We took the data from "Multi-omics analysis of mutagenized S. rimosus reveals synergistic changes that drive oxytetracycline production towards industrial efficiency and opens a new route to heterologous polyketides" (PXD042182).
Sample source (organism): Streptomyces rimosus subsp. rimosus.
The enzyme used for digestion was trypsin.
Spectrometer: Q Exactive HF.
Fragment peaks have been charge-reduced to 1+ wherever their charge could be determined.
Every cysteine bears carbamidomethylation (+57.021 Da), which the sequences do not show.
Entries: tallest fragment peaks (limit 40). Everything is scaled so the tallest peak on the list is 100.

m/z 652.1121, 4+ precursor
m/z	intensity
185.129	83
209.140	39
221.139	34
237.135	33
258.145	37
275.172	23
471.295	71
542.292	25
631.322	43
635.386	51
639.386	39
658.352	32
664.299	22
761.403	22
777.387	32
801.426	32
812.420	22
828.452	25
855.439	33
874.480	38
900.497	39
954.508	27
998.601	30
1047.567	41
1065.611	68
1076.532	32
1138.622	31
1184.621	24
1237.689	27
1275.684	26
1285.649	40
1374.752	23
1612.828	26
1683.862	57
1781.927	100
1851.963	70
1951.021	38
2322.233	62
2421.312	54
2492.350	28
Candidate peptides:
  LAVATSRPDQVIGIHFFNPAPVQK [90%]
Modified residues: none
Monoisotopic mass: 2604.4176 Da
Mass error: +0.6 ppm
Bond coverage: 10 of 23
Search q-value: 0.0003
Observed mass: 2604.419 Da
Order not shown by the fragments: A4-V11, I12-I14, F17-N18, P19-A20, P21-V22, Q23-K24
Assigned peaks: 185.129 [b(2)+] | 471.295 [y(4)+] | 2322.233 [y(21)+] | 2421.312 [y(22)+] | 1047.567 [y(9)+] | 639.386 [y(6)+] | 900.497 [y(8)+] | 258.145 [y(2)-NH3+] | 1138.622 [b(11)+] | 2492.350 [y(23)+] | 1237.689 [y(23)-H2O++] | 1184.621 [y(10)+] | 275.172 [y(2)+]